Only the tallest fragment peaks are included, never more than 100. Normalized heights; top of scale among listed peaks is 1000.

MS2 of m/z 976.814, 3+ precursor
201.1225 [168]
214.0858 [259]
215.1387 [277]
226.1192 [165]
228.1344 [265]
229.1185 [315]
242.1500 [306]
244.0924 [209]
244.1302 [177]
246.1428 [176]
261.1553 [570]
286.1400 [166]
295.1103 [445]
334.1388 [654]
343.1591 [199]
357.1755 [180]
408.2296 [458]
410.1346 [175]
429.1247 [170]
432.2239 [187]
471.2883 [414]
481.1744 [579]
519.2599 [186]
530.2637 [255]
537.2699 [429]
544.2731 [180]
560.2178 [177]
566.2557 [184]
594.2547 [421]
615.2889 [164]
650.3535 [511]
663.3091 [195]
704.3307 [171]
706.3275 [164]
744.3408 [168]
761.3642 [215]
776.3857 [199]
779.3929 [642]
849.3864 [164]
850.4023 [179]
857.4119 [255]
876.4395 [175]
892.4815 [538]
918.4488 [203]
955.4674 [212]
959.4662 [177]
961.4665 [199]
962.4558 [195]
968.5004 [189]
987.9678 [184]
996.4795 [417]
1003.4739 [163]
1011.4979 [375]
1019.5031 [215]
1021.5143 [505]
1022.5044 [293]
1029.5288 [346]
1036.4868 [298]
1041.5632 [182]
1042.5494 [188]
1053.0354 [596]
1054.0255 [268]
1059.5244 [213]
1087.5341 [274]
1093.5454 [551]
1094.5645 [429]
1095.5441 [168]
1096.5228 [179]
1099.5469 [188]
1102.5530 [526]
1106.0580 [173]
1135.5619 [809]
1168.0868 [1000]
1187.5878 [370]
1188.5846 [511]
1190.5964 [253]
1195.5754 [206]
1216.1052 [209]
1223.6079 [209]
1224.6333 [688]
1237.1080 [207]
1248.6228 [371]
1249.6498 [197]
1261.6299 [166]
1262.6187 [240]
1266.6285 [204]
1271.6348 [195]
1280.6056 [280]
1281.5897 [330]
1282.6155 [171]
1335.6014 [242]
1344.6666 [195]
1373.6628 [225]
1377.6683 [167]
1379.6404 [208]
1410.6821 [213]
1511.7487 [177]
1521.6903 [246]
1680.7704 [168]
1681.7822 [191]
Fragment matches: 228.13 = LN internal, 244.09 = NE internal, 244.13 = y2-NH3+, 261.16 = y2+, 295.11 = FM(ox) internal, 334.14 = b3+, 357.18 = ELN internal, 408.23 = y3+, 410.13 = DFM(ox) internal, 481.17 = b4+, 519.26 = y4-H2O+, 530.26 = b5-CH4SO+, 537.27 = y4+, 594.25 = b5+, 650.35 = y5+, 776.39 = b13++, 779.39 = y6+, 892.48 = y7+, 918.45 = y15++, 987.97 = y16-NH3++, 996.48 = y16++, 1021.51 = y8+, 1053.04 = y17++, 1093.55 = b9+, 1102.55 = y18++, 1135.56 = y9+, 1168.09 = y19++, 1187.59 = b20-H2O++, 1190.60 = b10+, 1216.11 = y20-NH3++, 1224.63 = y20++, 1248.62 = y10+, 1377.67 = y11+, 1680.77 = b14+, 1681.78 = b14+ 13C
Match: ADFM(ox)LMVLRPTMEELNEIELEFNK, probability 99%
Formula: C129H206N30O41S3 | Matched intensity: 49% | Bond coverage: 18 of 23 | Protein match: Coproheme decarboxylase (chdC, A0ABN3ZEB8) | Precursor neutral mass: 2927.420 Da | Residues the ladder does not order: A1-F3, T11-E13, N23-K24
Looks chimeric with: ESDDLLSKDGFQWWNI [z=2] - 246.14 = y2+, 432.22 = y3+, 560.22 = b5+, 1280.61 = y10+, 1335.60 = b12+, 1521.69 = b13+

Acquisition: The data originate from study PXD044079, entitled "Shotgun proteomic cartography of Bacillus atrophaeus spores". Taxon: Bacillus atrophaeus ATCC 9372. The sample: strain: ATCC 9372; material: spores; extract: SDS-PAGE single band, trypsin digest. Digestion protease: trypsin. Data were collected on Q Exactive HF.